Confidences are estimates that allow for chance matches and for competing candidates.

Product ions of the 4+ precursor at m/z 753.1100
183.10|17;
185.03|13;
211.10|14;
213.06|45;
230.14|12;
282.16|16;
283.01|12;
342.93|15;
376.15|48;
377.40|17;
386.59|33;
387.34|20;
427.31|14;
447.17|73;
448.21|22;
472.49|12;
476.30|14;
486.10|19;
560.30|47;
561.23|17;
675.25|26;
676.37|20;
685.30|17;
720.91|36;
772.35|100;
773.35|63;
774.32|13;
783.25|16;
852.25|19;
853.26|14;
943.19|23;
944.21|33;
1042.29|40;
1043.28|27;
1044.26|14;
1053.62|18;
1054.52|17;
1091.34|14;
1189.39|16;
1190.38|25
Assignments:
y1+: 376.15
y5++: 386.59
y2+: 447.17
y2+ M+1: 448.21
y3+: 560.30
y3+ M+1: 561.23
y4+: 675.25
b5-H3PO4+: 685.30
y5+: 772.35
y5+ M+1: 773.35
b5+: 783.25
b6+: 943.19
b7+: 1042.29
b7+ M+1: 1043.28
y8+: 1053.62
b8-H3PO4+: 1091.34
b8+: 1189.39
Proposed peptide: (+229.16)-AGS(+79.97)EEC(+57.02)VFYTDETASPLAPDLAK(+229.16) (0.99)
Formula: C123[13C]8H204N27[15N]2O47PS
Precursor error: -0.8 ppm
Source protein: Protein MTSS 2 (MTSS2, Q765P7)

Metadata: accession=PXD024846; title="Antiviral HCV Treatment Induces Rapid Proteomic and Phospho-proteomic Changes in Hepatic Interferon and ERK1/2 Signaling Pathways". Source species: Homo sapiens. Conditions of this sample: material: liver biopsy; clinical group: chronic hepatitis C virus infection; treatment: before and after direct-acting antiviral therapy mixed in TMT plex. Which instrument? Orbitrap Fusion. Expect fragment mass errors of up to 0.5 m/z.